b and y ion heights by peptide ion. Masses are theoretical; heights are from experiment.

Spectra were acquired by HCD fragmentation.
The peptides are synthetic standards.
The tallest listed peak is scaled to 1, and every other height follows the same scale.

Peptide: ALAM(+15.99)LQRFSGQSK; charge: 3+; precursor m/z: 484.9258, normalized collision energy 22
185.128[0.110] = b2
256.166[0.020] = b3
405.217[0.030] = y7²⁺
469.246[0.040] = y8²⁺
525.788[0.060] = y9²⁺
599.306[0.130] = y10²⁺
634.824[1.000] = y11²⁺
653.325[0.010] = y6
691.366[0.050] = y12²⁺

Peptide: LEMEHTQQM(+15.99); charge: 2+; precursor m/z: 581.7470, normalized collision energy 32
166.053[1.000] = y1
243.134[0.780] = b2
294.112[0.140] = y2
374.174[0.030] = b3
422.170[0.040] = y3
435.195[0.030] = b7²⁺
503.217[0.020] = b4
523.218[0.070] = y4
640.276[0.170] = b5
660.277[0.170] = y5
741.324[0.190] = b6
789.320[0.090] = y6
869.382[0.300] = b7
920.360[0.580] = y7
997.441[0.260] = b8
1049.403[0.210] = y8

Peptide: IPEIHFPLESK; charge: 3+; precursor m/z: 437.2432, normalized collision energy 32
147.113[0.170] = y1
211.144[0.150] = b2
234.145[0.660] = y2
287.166[0.220] = y5²⁺
295.668[0.020] = b5²⁺
340.187[0.410] = b3
360.700[0.030] = y6²⁺
363.187[0.180] = y3
417.729[0.060] = b7²⁺
429.229[0.270] = y7²⁺
453.271[0.020] = b4
476.271[0.140] = y4
485.771[0.120] = y8²⁺
550.293[0.070] = y9²⁺
573.324[1.000] = y5
590.330[0.090] = b5
598.819[0.420] = y10²⁺
720.393[0.380] = y6
737.398[0.040] = b6
834.451[0.040] = b7
857.452[0.200] = y7
970.536[0.080] = y8
1099.578[0.030] = y9

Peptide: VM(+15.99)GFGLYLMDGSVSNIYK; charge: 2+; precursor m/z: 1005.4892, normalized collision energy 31
147.113[0.070] = y1
247.111[0.510] = b2
304.133[0.560] = b3
310.176[0.370] = y2
423.260[0.070] = y3
451.201[0.150] = b4
508.222[0.050] = b5
537.303[0.180] = y4
621.307[0.320] = b6
624.335[0.520] = y5
723.404[0.070] = y6
784.370[0.160] = b7
810.436[0.060] = y7
867.457[0.730] = y8
982.484[0.760] = y9
1113.525[1.000] = y10
1226.609[1.000] = y11
1389.672[0.890] = y12
1502.756[0.070] = y13
1559.777[0.280] = y14
1763.867[0.170] = y16

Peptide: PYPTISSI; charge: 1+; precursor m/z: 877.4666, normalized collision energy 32
219.134[0.060] = y2
261.123[0.490] = b2
306.166[0.110] = y3
358.176[0.060] = b3
419.250[0.060] = y4
459.224[0.260] = b4
520.298[0.030] = y5
572.308[0.170] = b5
617.350[1.000] = y6
659.340[0.100] = b6
746.372[0.050] = b7
780.414[0.180] = y7

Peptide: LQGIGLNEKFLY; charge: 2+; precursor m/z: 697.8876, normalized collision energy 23
182.081[0.270] = y1
242.150[0.780] = b2
295.165[0.330] = y2
299.171[0.340] = b3
412.255[0.300] = b4
442.234[0.050] = y3
469.277[0.060] = b5
477.274[0.020] = b9²⁺
550.809[0.450] = b10²⁺
570.329[0.080] = y4
577.316[0.050] = y10²⁺
582.361[0.110] = b6
607.351[1.000] = b11²⁺
641.346[0.180] = y11²⁺
696.404[0.040] = b7
699.371[0.070] = y5
813.414[0.170] = y6
825.446[0.070] = b8
926.498[0.080] = y7
953.541[0.090] = b9
983.520[0.600] = y8
1096.604[0.080] = y9
1100.610[0.330] = b10
1153.625[0.790] = y10
1213.694[0.170] = b11
1281.684[0.010] = y11

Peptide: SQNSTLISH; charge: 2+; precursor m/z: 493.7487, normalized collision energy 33
156.077[0.870] = y1
216.098[0.790] = b2
243.109[1.000] = y2
330.141[0.050] = b3
356.193[0.360] = y3
469.277[0.180] = y4
570.325[0.190] = y5
657.357[0.280] = y6
771.400[0.560] = y7